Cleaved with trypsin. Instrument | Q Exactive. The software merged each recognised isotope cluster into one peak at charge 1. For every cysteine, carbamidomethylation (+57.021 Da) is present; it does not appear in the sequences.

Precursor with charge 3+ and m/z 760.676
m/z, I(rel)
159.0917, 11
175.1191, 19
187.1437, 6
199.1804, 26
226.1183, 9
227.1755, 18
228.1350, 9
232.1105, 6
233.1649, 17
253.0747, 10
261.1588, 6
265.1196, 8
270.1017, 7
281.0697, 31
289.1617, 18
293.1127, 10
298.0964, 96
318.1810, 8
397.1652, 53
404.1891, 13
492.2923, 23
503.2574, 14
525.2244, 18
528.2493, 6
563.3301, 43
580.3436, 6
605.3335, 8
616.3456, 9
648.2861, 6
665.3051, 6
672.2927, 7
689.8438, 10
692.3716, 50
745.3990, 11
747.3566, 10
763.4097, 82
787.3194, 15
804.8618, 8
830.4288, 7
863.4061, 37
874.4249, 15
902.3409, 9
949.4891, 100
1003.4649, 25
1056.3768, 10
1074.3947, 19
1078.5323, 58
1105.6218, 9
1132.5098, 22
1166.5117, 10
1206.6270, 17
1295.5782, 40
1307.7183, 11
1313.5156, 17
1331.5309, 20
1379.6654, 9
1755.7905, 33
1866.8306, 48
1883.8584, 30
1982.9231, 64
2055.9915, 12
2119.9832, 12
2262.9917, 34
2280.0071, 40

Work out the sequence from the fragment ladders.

Precursor record: m/z 760.676 | charge 3+ | neutral mass 2279.006 Da.

Starting from water plus a proton (19.018), the y series reads from the C-terminus:
y1 175.1191: +156.1013 = R
y(n) 492.2923: +317.1732 = a gap, not read here
y(n) 563.3301: +71.0378 = A
y(n) 692.3716: +129.0415 = E
y(n) 763.4097: +71.0381 = A
y(n) 949.4891: +186.0794 = W
y(n) 1078.5323: +129.0432 = E
y(n) 1206.6270: +128.0947 = K
y(n) 1755.7905: +549.1635 = a gap, not read here
y(n) 1883.8584: +128.0679 = Q
y(n) 1982.9231: +99.0647 = V
y(n) 2119.9832: +137.0601 = H
Remaining mass between the last y ion and MH+: 160.03 = C(+57.02)

b ions in order from the N-terminus, measured from a proton (1.007):
b2 298.0964: +297.0891 = a gap that fits C(+57.02) + H (order open)
b3 397.1652: +99.0688 = V
b4 525.2244: +128.0592 = Q
b5 672.2927: +147.0683 = F
b6 787.3194: +115.0267 = D
b7 902.3409: +115.0215 = D
b9 1074.3947: +172.0538 = a gap that fits D + G (order open)
b11 1331.5309: +257.1362 = a gap that fits A + W, or E + K, or R + T (order open)

That gives CHVQFDD<172.0538>KEWAEA<317.1732>R; these steps do not settle the rest.

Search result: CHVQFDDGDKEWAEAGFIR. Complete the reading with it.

Gap 172.0538 -> GD (172.048)
Gap 317.1732 -> GFI (317.174)
The peptide's calculated mass is 2279.007 Da.

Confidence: 99%
Interpreted peaks: 159.0917: imm. W, 175.1191: y1+, 228.1350: int VQ, 233.1649: int FI-CO, 261.1588: int FI, 270.1017: a2+, 298.0964: b2+, 318.1810: int GFI, 397.1652: b3+, 492.2923: y4+, 525.2244: b4+, 563.3301: y5+, 672.2927: b5+, 689.8438: y12++, 692.3716: y6+, 745.3990: y7-H2O+, 747.3566: y13++, 763.4097: y7+, 787.3194: b6+, 804.8618: y14++, 902.3409: b7+, 949.4891: y8+, 1056.3768: b9-H2O+, 1074.3947: b9+, 1078.5323: y9+, 1206.6270: y10+, 1313.5156: b11-H2O+, 1331.5309: b11+, 1755.7905: y15+, 1866.8306: y16-NH3+, 1883.8584: y16+, 1982.9231: y17+, 2119.9832: y18+, 2280.0071: prec+